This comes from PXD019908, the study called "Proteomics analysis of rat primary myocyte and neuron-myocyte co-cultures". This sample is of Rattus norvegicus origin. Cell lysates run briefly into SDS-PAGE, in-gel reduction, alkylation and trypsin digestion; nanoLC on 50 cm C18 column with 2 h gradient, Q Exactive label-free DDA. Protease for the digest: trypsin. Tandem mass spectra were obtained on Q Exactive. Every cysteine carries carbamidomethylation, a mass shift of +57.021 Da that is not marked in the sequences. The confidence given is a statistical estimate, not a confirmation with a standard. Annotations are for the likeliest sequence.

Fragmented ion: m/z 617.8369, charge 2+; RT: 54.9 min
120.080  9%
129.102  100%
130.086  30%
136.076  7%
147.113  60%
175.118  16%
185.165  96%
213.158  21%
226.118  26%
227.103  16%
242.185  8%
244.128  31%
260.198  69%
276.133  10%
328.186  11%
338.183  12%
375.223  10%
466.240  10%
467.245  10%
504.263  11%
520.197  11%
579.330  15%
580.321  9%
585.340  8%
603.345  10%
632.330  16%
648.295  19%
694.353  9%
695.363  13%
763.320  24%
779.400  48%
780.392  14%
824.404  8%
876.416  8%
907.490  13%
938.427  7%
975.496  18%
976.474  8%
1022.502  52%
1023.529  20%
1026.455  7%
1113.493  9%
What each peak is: 129.102: y(1)-H2O; 130.086: y(1)-NH3; 147.113: y(1); 185.165: a(2); 213.158: b(2); 242.185: y(2)-H2O; 244.128: int(N(+0.98)K); 260.198: y(2); 328.186: b(3); 779.400: y(7); 907.490: y(8); 975.496: b(9); 1022.502: y(9)
Suggested sequence: VIN(+0.98)KM(+15.99)SPTSLK, probability 75% or VIN(+0.98)KMSP(+15.99)TSLK, probability 20%
Same sequence; the site is what is uncertain.
Protein: 3-hydroxyisobutyryl-CoA hydrolase, mitochondrial (Hibch, Q5XIE6)
Neutral mass: 1233.659 Da